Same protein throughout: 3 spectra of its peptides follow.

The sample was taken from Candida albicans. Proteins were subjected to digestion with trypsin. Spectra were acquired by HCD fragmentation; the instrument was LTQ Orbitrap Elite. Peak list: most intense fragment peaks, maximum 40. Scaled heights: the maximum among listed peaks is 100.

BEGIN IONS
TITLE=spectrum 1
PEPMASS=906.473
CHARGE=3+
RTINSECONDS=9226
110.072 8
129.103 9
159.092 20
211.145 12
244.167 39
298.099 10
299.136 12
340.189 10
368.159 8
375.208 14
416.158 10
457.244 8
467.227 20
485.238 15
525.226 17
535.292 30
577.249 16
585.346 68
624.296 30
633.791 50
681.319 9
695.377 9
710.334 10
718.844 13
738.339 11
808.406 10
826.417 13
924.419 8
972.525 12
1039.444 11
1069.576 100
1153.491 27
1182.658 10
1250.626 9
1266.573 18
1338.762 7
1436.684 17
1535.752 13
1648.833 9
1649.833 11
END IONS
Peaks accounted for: 110.072 = imm(H) | 129.103 = y1-H2O | 159.092 = imm(W) | 211.145 = internal IP | 244.167 = y2 | 298.099 = b2 | 299.136 = internal PGGS | 375.208 = y3 | 416.158 = internal WDN | 485.238 = internal PGGSSV | 525.226 = b5 | 535.292 = y11²⁺ | 577.249 = b11²⁺ | 585.346 = y5 | 624.296 = b6 | 633.791 = b12²⁺ | 681.319 = b7 | 710.334 = b14-NH3²⁺ | 718.844 = b14²⁺ | 738.339 = b8 | 924.419 = b9 | 972.525 = y10 | 1039.444 = b10 | 1069.576 = y11 | 1153.491 = b11 | 1182.658 = y12 | 1266.573 = b12 | 1338.762 = y14 | 1436.684 = b14 | 1535.752 = b15 | 1648.833 = b16 | 1649.833 = b16 13C
Match: HC[+57.0215]GGIVGGWDNLLGVIPGGSSVPIMPK (near certain)

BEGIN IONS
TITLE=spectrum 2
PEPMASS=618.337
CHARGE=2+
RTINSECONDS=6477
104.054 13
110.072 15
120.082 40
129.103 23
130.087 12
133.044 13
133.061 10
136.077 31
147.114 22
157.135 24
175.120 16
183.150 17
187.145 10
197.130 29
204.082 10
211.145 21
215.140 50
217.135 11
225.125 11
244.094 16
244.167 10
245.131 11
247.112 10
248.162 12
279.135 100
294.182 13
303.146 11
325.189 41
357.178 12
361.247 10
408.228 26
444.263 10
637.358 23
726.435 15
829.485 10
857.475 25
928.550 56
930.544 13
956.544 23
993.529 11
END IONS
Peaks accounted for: 120.082 = imm(F) | 129.103 = y1-H2O | 130.087 = y1-NH3 | 147.114 = y1 | 215.140 = a2 | 225.125 = b2-H2O | 248.162 = y2 | 357.178 = internal IDQ | 361.247 = y3 | 637.358 = y5 | 993.529 = y8
Match: EIDQIFELTK (very likely)

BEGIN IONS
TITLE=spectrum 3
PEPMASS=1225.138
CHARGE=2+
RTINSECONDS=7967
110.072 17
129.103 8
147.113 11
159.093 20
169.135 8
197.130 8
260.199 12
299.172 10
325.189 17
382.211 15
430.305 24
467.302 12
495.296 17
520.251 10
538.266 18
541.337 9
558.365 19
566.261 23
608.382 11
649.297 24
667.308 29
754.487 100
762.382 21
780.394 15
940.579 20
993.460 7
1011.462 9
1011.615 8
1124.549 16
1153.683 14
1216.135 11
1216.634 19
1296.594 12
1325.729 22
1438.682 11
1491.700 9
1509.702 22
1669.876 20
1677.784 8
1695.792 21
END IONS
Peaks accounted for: 110.072 = imm(H) | 129.103 = y1-H2O | 147.113 = y1 | 159.093 = imm(W) | 169.135 = internal PV-CO | 197.130 = internal PV | 260.199 = y2 | 299.172 = internal QGL | 325.189 = internal PVQ | 382.211 = internal PVQG | 430.305 = y4 | 495.296 = internal PVQGL | 538.266 = a5 | 541.337 = y5-NH3 | 558.365 = y5 | 566.261 = b5 | 608.382 = internal PVQGLI | 649.297 = b6-H2O | 667.308 = b6 | 754.487 = y7 | 762.382 = b7-H2O | 780.394 = b7 | 993.460 = b9-H2O | 1011.462 = b9 | 1011.615 = y9 | 1124.549 = b10 | 1153.683 = y11 | 1216.135 = precursor-H2O²⁺ | 1216.634 = precursor-NH3²⁺ | 1296.594 = b12 | 1325.729 = y13 | 1438.682 = b14 | 1491.700 = b15-H2O | 1509.702 = b15 | 1669.876 = y16 | 1677.784 = b16-H2O | 1695.792 = b16
Match: EIEGHTIC[+57.0215]ALGDAAAWPVQGLIK (near certain)

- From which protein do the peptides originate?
  NADH dehydrogenase [ubiquinone] flavoprotein 1, mitochondrial (NDH51, Q59TD5).

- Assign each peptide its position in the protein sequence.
  HCGGIVGGWDNLLGVIPGGSSVPIMPK (305-331), EIDQIFELTK (410-419), EIEGHTICALGDAAAWPVQGLIK (420-442).

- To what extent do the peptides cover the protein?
  The peptides include 60 of the 490 residues of the protein (12%).